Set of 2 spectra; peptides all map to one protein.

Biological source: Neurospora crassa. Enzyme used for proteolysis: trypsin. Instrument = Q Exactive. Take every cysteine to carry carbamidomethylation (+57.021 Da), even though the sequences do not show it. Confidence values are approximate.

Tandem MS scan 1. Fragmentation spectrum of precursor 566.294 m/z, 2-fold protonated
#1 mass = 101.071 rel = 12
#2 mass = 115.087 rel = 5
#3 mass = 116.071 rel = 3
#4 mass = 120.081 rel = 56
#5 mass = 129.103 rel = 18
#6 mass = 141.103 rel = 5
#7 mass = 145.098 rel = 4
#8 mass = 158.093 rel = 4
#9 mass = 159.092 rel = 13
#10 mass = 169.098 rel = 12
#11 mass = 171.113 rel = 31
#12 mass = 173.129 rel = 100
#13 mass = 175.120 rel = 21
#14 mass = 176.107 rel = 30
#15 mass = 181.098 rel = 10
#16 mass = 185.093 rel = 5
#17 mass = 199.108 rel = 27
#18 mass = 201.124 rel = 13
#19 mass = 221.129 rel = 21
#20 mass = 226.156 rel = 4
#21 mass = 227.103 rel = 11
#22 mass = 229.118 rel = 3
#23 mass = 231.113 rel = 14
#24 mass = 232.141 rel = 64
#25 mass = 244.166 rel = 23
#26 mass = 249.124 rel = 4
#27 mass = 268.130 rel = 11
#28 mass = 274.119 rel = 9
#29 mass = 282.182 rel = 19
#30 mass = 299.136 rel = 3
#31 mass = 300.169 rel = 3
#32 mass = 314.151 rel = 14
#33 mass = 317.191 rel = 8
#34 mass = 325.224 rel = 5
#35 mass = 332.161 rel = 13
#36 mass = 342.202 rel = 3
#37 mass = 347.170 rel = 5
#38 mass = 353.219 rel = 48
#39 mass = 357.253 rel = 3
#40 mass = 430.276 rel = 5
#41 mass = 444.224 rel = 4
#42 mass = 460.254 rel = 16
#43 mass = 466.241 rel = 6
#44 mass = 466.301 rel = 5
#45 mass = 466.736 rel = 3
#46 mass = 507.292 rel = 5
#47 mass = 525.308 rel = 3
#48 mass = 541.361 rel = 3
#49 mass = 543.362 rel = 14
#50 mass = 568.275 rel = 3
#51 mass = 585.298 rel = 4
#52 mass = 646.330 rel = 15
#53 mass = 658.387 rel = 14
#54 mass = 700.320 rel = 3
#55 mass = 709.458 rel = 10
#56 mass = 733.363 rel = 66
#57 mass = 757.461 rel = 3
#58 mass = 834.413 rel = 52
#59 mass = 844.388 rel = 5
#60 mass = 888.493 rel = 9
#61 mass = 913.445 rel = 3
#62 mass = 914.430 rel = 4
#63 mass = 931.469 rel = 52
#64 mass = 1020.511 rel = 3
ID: TVPTSWLDGR, probability 0.99
Fragment assignments: a2 173.129; y6 733.363; y2 232.141; y8 931.469; y7 834.413; int(PT-CO) 171.113; int(PT) 199.108; y1 175.120; y4 460.254; y5 646.330; immonium W 159.092; b2 201.124; int(PT-H2O) 181.098; int(SW) 274.119; y8++ 466.241; y3 347.170; y8-NH3 914.430; y1-NH3 158.093; int(LD) 229.118

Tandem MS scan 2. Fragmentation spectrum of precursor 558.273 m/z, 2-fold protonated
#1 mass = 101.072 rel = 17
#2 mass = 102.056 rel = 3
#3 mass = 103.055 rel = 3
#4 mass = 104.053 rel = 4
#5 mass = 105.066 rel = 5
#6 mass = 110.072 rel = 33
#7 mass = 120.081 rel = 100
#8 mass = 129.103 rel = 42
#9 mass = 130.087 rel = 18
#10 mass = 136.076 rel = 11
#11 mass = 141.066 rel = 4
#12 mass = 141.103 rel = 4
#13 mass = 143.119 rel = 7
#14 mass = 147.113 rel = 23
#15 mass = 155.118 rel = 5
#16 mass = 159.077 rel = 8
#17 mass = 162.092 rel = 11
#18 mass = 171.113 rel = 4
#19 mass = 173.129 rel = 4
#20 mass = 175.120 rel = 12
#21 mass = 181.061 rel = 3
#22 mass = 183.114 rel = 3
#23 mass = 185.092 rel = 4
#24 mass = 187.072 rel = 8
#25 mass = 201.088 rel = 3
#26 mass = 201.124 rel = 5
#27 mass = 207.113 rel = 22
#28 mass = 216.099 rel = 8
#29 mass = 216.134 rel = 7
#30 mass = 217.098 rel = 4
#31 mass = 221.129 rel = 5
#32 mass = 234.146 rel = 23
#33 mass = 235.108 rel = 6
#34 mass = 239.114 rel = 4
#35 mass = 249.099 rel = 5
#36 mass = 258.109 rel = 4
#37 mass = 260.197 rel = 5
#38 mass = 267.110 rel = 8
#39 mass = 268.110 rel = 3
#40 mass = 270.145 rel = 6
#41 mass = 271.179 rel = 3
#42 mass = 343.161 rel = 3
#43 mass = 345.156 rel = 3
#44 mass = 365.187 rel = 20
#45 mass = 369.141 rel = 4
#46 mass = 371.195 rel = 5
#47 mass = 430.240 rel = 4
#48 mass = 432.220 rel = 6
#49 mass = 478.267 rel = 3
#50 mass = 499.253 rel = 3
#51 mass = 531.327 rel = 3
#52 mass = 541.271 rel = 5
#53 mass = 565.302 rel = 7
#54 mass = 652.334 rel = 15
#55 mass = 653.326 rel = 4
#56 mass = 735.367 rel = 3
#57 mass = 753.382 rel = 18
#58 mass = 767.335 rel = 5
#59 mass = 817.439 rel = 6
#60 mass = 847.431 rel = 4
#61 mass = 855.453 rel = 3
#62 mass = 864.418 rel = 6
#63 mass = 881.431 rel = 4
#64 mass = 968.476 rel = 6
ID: FSQTSSIMSK, probability 0.99
Fragment assignments: immonium F 120.081; y1-H2O 129.103; y2 234.146; y1 147.113; a2 207.113; y3 365.187; y7 753.382; y1-NH3 130.087; immonium Q 101.072; y6 652.334; int(SQ) 216.099; y5 565.302; y2-H2O 216.134; b2 235.108; y8-NH3 864.418; y9 968.476; y8-H2O++ 432.220; int(SI) 201.124; y8 881.431; b2-H2O 217.098; int(SI-CO) 173.129; immonium M 104.053; y7-H2O 735.367; b3-H2O 345.156; y4 478.267; int(SI-H2O) 183.114

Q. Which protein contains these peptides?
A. Peptidyl-prolyl cis-trans isomerase, mitochondrial (csr-1, P10255).

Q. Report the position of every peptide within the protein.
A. FSQTSSIMSK (37-46), TVPTSWLDGR (171-180).

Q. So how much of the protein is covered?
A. They cover 9% of the protein, 20 of its 223 residues.